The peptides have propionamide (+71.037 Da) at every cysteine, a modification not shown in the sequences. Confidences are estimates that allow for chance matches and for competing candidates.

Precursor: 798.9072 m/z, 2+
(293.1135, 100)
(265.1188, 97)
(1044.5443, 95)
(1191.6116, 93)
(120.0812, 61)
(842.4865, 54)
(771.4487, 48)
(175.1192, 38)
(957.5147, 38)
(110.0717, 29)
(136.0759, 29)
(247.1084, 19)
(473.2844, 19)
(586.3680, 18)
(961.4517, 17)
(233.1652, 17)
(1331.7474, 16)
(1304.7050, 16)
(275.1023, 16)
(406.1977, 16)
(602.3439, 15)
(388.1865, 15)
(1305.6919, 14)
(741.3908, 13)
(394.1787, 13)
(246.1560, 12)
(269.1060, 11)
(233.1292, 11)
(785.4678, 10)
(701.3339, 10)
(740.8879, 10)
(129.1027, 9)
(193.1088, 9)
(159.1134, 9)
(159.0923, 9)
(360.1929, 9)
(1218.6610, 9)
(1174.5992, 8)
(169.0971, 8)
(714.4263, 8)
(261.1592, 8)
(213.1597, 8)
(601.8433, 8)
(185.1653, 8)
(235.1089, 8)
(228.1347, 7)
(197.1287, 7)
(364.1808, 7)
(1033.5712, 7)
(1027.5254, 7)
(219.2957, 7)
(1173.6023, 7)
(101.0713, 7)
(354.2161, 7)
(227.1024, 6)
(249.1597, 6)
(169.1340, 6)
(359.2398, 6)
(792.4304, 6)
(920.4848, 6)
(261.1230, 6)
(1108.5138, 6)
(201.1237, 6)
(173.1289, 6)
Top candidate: EYIFSDAGQINLAR (confident)
Elemental formula: C71H109N19O23
Calculated mass: 1595.7944 Da
Precursor error: +3.4 ppm
Bonds covered: 12 of 13
Precursor neutral mass: 1595.800 Da
Matched peaks:
175.1192,y1
246.1560,y2
359.2398,y3
473.2844,y4
586.3680,y5
714.4263,y6
771.4487,y7
842.4865,y8
957.5147,y9
1044.5443,y10
1191.6116,y11
1304.7050,y12
293.1135,b2
406.1977,b3
1027.5254,y10-NH3
1173.6023,y11-H2O
275.1023,b2-H2O
388.1865,b3-H2O
265.1188,a2
228.1347,internal-IN
233.1652,internal-IF-CO
235.1089,internal-FS
261.1592,internal-IF
101.0713,Imm-Q
120.0812,Imm-F
136.0759,Imm-Y
1174.5992,y11-H2O iso1

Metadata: Digestion: trypsin. Spectra from Q Exactive.